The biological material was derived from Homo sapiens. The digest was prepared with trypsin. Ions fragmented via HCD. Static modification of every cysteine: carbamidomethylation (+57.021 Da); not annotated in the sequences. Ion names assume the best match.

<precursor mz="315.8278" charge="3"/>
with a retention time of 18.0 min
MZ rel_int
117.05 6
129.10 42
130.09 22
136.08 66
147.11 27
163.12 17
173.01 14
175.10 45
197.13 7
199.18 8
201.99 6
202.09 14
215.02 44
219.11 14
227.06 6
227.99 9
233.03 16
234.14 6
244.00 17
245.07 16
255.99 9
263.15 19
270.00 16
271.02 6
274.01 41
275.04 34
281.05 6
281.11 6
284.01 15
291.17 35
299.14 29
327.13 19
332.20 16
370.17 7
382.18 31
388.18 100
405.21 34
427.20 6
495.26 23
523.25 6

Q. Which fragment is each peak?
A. [(147.11, "y1 +K"), (234.14, "y2 +S"), (291.17, "y3 +G"), (405.21, "y4 +N"), (327.13, "b2 +YY"), (129.10, "y1-18"), (130.09, "y1-17"), (388.18, "y4-17"), (523.25, "b4-18"), (299.14, "a2"), (136.08, "imm. Y")]

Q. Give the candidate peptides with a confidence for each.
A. YYTLNGSK
Certainty: confident
Also possible: none in contention

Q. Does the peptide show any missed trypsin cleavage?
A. Count: 0.

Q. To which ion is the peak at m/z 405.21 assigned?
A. mz=405.21; ion=y4; description=the last 4 residues (NGSK), charge 1+

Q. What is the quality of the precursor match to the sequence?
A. The theoretical value, m/z 315.8274, yields a relative error of +1.3 ppm.